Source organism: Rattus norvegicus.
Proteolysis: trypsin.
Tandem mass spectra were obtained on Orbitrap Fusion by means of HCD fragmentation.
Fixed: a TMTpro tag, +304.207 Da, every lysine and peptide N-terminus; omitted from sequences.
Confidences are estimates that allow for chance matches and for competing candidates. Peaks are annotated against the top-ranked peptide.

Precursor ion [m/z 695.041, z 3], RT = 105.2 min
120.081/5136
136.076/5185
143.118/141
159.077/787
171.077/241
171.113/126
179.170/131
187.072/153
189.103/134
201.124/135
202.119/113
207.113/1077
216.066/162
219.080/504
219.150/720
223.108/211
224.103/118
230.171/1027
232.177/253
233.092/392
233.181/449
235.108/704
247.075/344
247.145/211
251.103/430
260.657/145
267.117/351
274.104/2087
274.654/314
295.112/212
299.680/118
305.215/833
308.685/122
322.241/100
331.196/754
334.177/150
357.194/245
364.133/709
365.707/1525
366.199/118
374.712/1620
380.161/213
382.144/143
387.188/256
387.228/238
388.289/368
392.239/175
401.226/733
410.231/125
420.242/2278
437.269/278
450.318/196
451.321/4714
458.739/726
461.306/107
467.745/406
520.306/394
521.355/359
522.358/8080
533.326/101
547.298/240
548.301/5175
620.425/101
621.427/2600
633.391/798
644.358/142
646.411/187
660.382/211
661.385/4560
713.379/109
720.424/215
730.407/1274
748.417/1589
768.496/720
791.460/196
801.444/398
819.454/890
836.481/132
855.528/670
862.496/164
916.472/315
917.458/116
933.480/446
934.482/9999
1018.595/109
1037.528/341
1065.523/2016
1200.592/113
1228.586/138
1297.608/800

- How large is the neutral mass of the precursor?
  2082.101 Da = 3 × (m/z − 1.00728).

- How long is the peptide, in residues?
  The peptide has 13 residues.

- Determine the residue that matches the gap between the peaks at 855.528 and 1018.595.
  A difference of 163.067 is observed; it matches tyrosine (Y), residue mass 163.063.

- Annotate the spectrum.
  y1 +K	451.321
y2 +A	522.358
y3 +V	621.427
y4 +F	768.496
y5 +S	855.528
y6 +Y	1018.595
b1 +D	420.242
b2 +Q	548.301
b3 +L	661.385
b4 +S	748.417
b5 +A	819.454
b6 +D	934.482
b7 +M	1065.523
b8 +Y	1228.586
b3-NH3	644.358
b4-H2O	730.407
b5-H2O	801.444
b6-H2O	916.472
b6-NH3	917.458
b9-H2O	1297.608
a2	520.306
a3	633.391
a4	720.424
a5	791.460
a7	1037.528
a8	1200.592
int VA-CO	143.118
int SA	159.077
int VA	171.113
int AD	187.072
int LS	201.124
int SF-CO	207.113
int DM-CO	219.080
int FV-CO	219.150
int YS-CO	223.108
int YS-H2O	233.092
int SF	235.108
int DM	247.075
int FV	247.145
int YS	251.103
int MY-CO	267.117
int SAD	274.104
int MY	295.112
int SFV	334.177
int MYS-H2O	364.133
int MYS	382.144
int LSAD	387.188
imm F	120.081
imm Y	136.076
tag ion	305.215

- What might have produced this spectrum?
  - DQLSADMYSFVAK, high, 99%

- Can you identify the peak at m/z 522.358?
  Ion: y2. m/z: 522.358. Corresponds to the last 2 residues (AK), charge 1+.

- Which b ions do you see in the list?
  b1, b2, b3, b4, b5, b6, b7 and b8.

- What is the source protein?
  Rho GTPase-activating protein 44 (Arhgap44, F1LQX4), residues 195 to 207.

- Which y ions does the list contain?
  y1, y2, y3, y4, y5 and y6.